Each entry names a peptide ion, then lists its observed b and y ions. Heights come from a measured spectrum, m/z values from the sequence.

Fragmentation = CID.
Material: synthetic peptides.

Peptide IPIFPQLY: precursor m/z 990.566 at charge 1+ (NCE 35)
{520.277, 999} (y4+);{809.492, 639} (b7+);{667.345, 539} (y5+);{696.408, 390} (b6+);{877.482, 190} (y7+);{471.297, 120} (b4+);{568.349, 30} (b5+);{423.224, 20} (y3+)

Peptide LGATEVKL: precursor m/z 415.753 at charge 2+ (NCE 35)
{717.414, 999} (y7+);{660.393, 889} (y6+);{699.404, 799} (b7+);{589.356, 759} (y5+);{171.113, 539} (b2+);{359.265, 509} (y3+);{260.197, 370} (y2+);{571.309, 370} (b6+);{488.308, 360} (y4+);{242.150, 340} (b3+);
{350.205, 280} (b7++);{132.102, 200} (y1+);{472.240, 180} (b5+);{343.198, 140} (b4+);{330.700, 120} (y6++);{295.181, 20} (y5++);{244.658, 10} (y4++)

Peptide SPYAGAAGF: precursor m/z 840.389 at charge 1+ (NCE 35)
{618.288, 999} (b7+);{547.251, 509} (b6+);{675.310, 350} (b8+);{656.304, 190} (y7+);{493.241, 170} (y6+);{476.214, 130} (b5+);{419.193, 120} (b4+);{348.155, 50} (b3+);{422.203, 50} (y5+);{294.145, 20} (y3+);
{753.357, 20} (y8+)

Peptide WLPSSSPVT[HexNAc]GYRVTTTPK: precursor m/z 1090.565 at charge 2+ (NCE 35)
{940.984, 999} (y16++);{1522.811, 110} (y12+);{1734.870, 80} (b14+);{1022.563, 60} (y9+);{817.415, 40} (b13++);{997.526, 40} (y17++);{1880.960, 40} (y16+);{965.541, 30} (y8+);{1326.690, 30} (y10+);{1609.843, 30} (y13+);
{1936.965, 30} (b16+);{547.309, 20} (y5+);{658.320, 20} (b6+);{802.478, 20} (y7+);{805.425, 20} (y13++);{867.938, 20} (b14++);{1534.754, 20} (b12+);{1633.822, 20} (b13+);{1696.875, 20} (y14+);{646.377, 10} (y6+);
{854.441, 10} (b8+);{968.986, 10} (b16++);{1783.907, 10} (y15+);{1835.917, 10} (b15+)

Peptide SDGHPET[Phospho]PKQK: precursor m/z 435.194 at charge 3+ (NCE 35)
{402.632, 999} (b7++);{397.147, 470} (b4+);{454.218, 460} (y7++);{250.663, 310} (y4++);{551.258, 300} (y9++);{403.266, 260} (y3+);{405.691, 210} (y6++);{522.747, 160} (y8++);{608.772, 140} (y10++);{500.319, 110} (y4+);
{579.235, 90} (b10++);{203.066, 80} (b2+);{515.206, 80} (b9++);{275.171, 40} (y2+);{341.170, 40} (y5++);{907.428, 40} (y7+);{147.113, 30} (y1+);{623.242, 30} (b6+);{199.077, 20} (b4++);{260.088, 20} (b3+);
{451.158, 20} (b8++);{494.199, 20} (b5+);{681.333, 20} (y5+);{202.137, 10} (y3++);{247.603, 10} (b5++);{312.125, 10} (b6++);{804.256, 10} (b7+);{810.376, 10} (y6+)

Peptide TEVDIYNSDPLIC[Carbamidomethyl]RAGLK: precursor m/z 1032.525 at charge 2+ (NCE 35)
{810.432, 999} (y14++);{1506.773, 839} (y13+);{917.480, 679} (y16++);{1027.608, 639} (y9+);{1343.710, 639} (y12+);{704.387, 599} (y6+);{1229.667, 480} (y11+);{558.277, 400} (b5+);{817.471, 360} (y7+);{867.946, 360} (y15++);
{1142.635, 320} (y10+);{753.890, 280} (y13++);{445.193, 240} (b4+);{721.340, 240} (b6+);{959.472, 200} (b17++);{514.308, 160} (y9++);{1360.663, 160} (b12+);{544.357, 120} (y5+);{835.383, 120} (b7+);{922.415, 120} (b8+);
{1247.579, 120} (b11+);{902.930, 80} (b16++);{1676.795, 80} (b14+);{317.218, 40} (y3+);{330.166, 40} (b3+);{672.359, 40} (y12++);{930.555, 40} (y8+);{1619.857, 40} (y14+);{1734.884, 40} (y15+);{1747.832, 40} (b15+);
{1804.853, 40} (b16+)

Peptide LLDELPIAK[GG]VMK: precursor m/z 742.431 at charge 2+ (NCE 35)
{900.534, 999} (y7+);{629.347, 230} (y10++);{584.329, 190} (b5+);{471.245, 180} (b4+);{685.889, 130} (y11++);{1013.618, 110} (y8+);{619.360, 100} (y4+);{690.397, 80} (y5+);{1257.687, 70} (y10+);{342.202, 60} (b3+);
{865.503, 50} (b8+);{450.770, 40} (y7++);{1142.660, 40} (y9+);{227.175, 30} (b2+);{377.222, 30} (y3+);{571.834, 30} (y9++);{603.858, 30} (b10++);{669.378, 30} (b11++);{681.382, 30} (b6+);{1107.641, 30} (b9+);
{1206.709, 30} (b10+);{1337.750, 30} (b11+);{507.312, 20} (y8++);{794.466, 20} (b7+);{803.481, 20} (y6+);{278.153, 10} (y2+)

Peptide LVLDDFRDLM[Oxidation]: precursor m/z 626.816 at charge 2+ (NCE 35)
{1040.472, 999} (y8+);{520.740, 599} (y8++);{927.388, 480} (y7+);{1087.578, 370} (b9+);{812.361, 260} (y6+);{213.160, 200} (b2+);{697.334, 200} (y5+);{550.265, 150} (y4+);{570.274, 100} (y9++);{441.271, 90} (b4+);
{556.298, 90} (b5+);{859.467, 80} (b7+);{974.494, 80} (b8+);{326.244, 60} (b3+);{544.293, 50} (b9++);{279.137, 40} (y2+);{703.366, 40} (b6+);{394.164, 30} (y3+);{1139.540, 20} (y9+);{487.751, 10} (b8++)

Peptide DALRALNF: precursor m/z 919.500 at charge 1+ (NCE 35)
{804.473, 999} (y7+);{754.421, 170} (b7+);{456.257, 80} (b4+);{640.378, 50} (b6+);{733.436, 30} (y6+);{527.294, 20} (b5+);{620.352, 20} (y5+);{300.155, 10} (b3+)

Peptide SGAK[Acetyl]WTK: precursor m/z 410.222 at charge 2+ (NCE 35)
{604.345, 999} (y4+);{675.382, 759} (y5+);{338.195, 709} (y5++);{434.240, 649} (y3+);{366.706, 490} (y6++);{386.203, 410} (b4+);{248.160, 370} (y2+);{147.113, 340} (y1+);{673.330, 340} (b6+);{145.061, 290} (b2+);
{216.098, 230} (b3+);{572.283, 210} (b5+);{732.404, 210} (y6+);{337.169, 50} (b6++);{302.676, 30} (y4++);{286.645, 20} (b5++)

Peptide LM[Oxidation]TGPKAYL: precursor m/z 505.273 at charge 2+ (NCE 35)
{749.419, 999} (y7+);{878.444, 456} (b8+);{439.726, 438} (b8++);{261.127, 315} (b2+);{648.372, 245} (y6+);{715.381, 228} (b7+);{295.165, 193} (y2+);{448.731, 140} (y8++);{591.350, 140} (y5+);{362.174, 123} (b3+);
{644.344, 88} (b6+);{358.194, 53} (b7++);{366.202, 53} (y3+);{419.196, 53} (b4+);{896.455, 53} (y8+);{296.179, 35} (y5++)

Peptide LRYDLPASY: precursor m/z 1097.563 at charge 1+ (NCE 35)
{548.283, 999} (b4+);{661.367, 350} (b5+);{916.489, 80} (b8+);{437.203, 70} (y4+);{829.457, 40} (b7+);{433.256, 20} (b3+);{550.287, 10} (y5+);{984.479, 10} (y8+)